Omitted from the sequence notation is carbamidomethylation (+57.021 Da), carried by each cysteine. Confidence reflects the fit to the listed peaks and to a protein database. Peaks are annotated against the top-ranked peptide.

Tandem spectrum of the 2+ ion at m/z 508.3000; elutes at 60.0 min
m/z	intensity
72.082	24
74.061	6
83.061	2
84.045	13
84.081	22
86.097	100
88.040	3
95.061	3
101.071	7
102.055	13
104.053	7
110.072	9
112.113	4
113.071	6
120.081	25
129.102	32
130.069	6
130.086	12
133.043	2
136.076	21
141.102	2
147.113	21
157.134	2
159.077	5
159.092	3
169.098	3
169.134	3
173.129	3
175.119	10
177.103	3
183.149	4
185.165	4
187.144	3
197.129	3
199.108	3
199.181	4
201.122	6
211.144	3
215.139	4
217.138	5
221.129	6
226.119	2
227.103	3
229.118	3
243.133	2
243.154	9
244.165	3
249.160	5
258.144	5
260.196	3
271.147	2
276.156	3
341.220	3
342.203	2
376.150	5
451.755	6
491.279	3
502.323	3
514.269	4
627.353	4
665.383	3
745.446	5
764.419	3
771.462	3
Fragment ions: imm. E-H2O at 84.045, imm. K-NH3 at 84.081, imm. L/I at 86.097, imm. D at 88.040, imm. E at 102.055, imm. M at 104.053, a1 at 112.113, y1-H2O at 129.102, y1-NH3 at 130.086, y1 at 147.113, a2 at 243.154, y2-H2O at 258.144, b2 at 271.147, y2 at 276.156, internal-DIL at 342.203, y4 at 502.323, b4 at 514.269, b5 at 627.353, y6 at 745.446
Candidate sequences:
1. (+26)-IMKDILEK [55%]
Observed mass: 1014.585 Da

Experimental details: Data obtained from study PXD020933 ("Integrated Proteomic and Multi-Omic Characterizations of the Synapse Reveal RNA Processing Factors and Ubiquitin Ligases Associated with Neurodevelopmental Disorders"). Species listed for the study: Homo sapiens and Mus musculus. Recorded for this sample: strain: hiPSC-derived induced neurons; material: induced neurons; time: 3 weeks; extract: postsynaptic density fraction. Proteins were subjected to digestion with trypsin. Fragmentation was carried out by HCD, with Q Exactive as the instrument.